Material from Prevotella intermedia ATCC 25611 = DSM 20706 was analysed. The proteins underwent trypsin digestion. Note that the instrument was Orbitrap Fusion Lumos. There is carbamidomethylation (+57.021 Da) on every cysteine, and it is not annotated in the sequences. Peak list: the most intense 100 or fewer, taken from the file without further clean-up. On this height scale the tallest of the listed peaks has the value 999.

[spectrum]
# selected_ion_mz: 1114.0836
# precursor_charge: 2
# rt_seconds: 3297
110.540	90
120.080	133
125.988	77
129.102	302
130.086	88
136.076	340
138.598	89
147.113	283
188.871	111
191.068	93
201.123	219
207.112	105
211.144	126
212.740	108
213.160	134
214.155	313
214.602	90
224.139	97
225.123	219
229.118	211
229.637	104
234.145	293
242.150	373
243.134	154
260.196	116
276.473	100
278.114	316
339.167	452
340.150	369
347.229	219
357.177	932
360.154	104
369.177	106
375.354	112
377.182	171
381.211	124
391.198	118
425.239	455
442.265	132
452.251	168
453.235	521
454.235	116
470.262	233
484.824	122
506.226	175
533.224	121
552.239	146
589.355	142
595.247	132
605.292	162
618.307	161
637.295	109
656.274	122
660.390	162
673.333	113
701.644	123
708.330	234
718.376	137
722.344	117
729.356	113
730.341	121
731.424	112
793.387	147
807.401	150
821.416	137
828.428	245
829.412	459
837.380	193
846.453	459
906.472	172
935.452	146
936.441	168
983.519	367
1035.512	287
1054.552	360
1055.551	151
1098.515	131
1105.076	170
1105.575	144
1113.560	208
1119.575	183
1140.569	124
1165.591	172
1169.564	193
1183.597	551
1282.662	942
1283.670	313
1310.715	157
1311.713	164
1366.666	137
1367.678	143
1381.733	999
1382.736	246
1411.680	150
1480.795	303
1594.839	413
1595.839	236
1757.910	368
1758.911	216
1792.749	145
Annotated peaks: y12 (1282.662) | b3 (357.177) | y11 (1183.597) | b4-NH3 (453.235) | b7-NH3 (829.412) | y8 (846.453) | b3-H2O (339.167) | y15 (1594.839) | b2 (242.150) | b3-NH3 (340.150) | y16 (1757.910) | y9 (983.519) | y10 (1054.552) | imm Y (136.076) | int YN (278.114) | a2 (214.155) | y12 isotope (1283.670) | y14 (1480.795) | y1-H2O (129.102) | y2 (234.145) | y1 (147.113) | b7-H2O (828.428) | y15 isotope (1595.839) | b4 (470.262) | int LS (201.123) | b2-NH3 (225.123) | y3 (347.229) | y16 isotope (1758.911) | int LD (229.118) | int DIYN (506.226) | y11-H2O (1165.591) | int YNV (377.182) | p-H2O++ (1105.076) | b4-H2O (452.251) | y6 (660.390) | int LE (243.134) | y10 isotope (1055.551) | p-H2O++ isotope (1105.575) | y5 (589.355) | a4 (442.265) | b6-NH3 (730.341) | int IYN (391.198) | b4-NH3 isotope (454.235) | b6-H2O (729.356) | y7 (731.424) | b2-H2O (224.139) | y1-NH3 (130.086)
What it could be:
#1 QLDIYNVVVEAHDAALELSK - 0.99
Modifications: none
Chemical formula: C99H159N25O33
Explained intensity: 61%
Observed mass: 2226.153 Da
Order taken from the database: Q1-L2, L16-E17